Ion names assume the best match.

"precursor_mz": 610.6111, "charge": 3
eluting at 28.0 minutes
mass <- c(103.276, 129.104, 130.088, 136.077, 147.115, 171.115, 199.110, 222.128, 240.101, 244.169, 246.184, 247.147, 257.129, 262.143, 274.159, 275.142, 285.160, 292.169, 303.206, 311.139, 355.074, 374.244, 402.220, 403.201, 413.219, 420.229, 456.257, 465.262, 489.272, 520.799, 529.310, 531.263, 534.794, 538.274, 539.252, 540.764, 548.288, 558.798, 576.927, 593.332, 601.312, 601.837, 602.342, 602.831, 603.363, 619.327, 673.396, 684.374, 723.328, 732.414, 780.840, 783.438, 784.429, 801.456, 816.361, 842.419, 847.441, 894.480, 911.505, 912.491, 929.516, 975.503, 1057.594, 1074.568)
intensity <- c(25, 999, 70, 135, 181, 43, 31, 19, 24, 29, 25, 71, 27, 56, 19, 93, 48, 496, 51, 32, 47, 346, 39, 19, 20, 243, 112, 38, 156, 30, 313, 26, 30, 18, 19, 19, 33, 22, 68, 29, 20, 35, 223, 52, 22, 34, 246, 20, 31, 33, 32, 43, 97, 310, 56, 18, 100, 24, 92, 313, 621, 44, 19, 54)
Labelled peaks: 129.104 (y1-H2O) | 147.115 (y1) | 136.077 (imm(Y)) | 130.088 (y1-NH3) | 576.927 (y15^3) | 816.361 (y14^2) | 262.143 (y2) | 171.115 (a2) | 780.840 (y13^2) | 723.328 (y12^2) | 199.110 (b2) | 540.764 (y9^2) | 842.419 (y7)
Sequence: TPADSYDTHTHLNDDK
Est. probability: 90%
Also possible: none
PTMs: none; Elemental formula: C76H112N22O31; Mass error: +13.7 ppm; Backbone bonds with an ion: 8 of 15; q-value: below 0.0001; Neutral mass: 1828.811 Da; Residues the ladder does not order: S5-D7, T8-H9, T10-D14
Likely also present: YKQQAIDAGVK, charge 2, m/z 610.84; its peaks: 246.184 (y2) | 292.169 (b2) | 303.206 (y3) | 374.244 (y4) | 420.229 (b3) | 489.272 (y5) | 548.288 (b4) | 619.327 (b5) | 673.396 (y7) | 732.414 (b6) | 801.456 (y8) | 847.441 (b7) | 929.516 (y9) | 975.503 (b9) | 1074.568 (b10)

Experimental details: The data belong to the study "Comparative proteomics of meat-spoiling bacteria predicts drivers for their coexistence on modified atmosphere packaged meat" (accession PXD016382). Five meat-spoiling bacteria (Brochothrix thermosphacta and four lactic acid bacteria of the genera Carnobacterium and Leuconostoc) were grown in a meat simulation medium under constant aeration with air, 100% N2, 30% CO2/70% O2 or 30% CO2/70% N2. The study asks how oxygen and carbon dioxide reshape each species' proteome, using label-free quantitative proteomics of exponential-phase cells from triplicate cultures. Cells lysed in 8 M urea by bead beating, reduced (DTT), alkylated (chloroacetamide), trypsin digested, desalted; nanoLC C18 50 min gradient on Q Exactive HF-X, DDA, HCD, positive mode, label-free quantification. enzyme=trypsin. Run on Q Exactive HF-X, fragmented with HCD.